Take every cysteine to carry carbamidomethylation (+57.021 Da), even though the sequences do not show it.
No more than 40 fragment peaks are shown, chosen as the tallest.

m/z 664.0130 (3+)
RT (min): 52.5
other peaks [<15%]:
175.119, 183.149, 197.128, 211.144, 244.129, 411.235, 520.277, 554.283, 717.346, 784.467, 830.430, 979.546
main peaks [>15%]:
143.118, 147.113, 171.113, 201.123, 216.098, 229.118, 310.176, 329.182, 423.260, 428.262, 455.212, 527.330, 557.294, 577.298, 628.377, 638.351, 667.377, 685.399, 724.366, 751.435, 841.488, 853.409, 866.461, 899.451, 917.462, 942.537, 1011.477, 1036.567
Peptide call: KDYLGFETGIDLSQLYK
Estimated probability: 0.99
Calculated mass: 1989.0095 Da | Precursor mass error: +3.8 ppm | Explained intensity: 41% | Cleavages seen: 13 of 16 | Protein: 2-isopropylmalate synthase (leuA, A3DF94) | Protein positions: 251-267 | Taxon: Acetivibrio thermocellus | Observed mass: 1989.017 Da | Residues whose order the peaks leave open: K1-D2, Y3-L4, S13-Q14
Peak identities: 147.113 y1+, 244.129 b2+, 310.176 y2+, 329.182 internal LSQ, 423.260 y3+, 520.277 b4+, 577.298 b5+, 638.351 y5+, 724.366 b6+, 751.435 y6+, 853.409 b7+, 866.461 y7+, 979.546 y8+, 1011.477 b9+, 1036.567 y9+

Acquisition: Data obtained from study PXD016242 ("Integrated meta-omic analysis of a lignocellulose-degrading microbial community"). Sample conditions: organism: SEM1b microbial consortium (Ruminiclostridium thermocellum, Coprothermobacter proteolyticus, Methanothermobacter thermautotrophicus and others); material: cells from culture; medium: spruce cellulose medium; time: 23 h. For digestion, trypsin was used. Spectra from Q Exactive, fragmentation method HCD.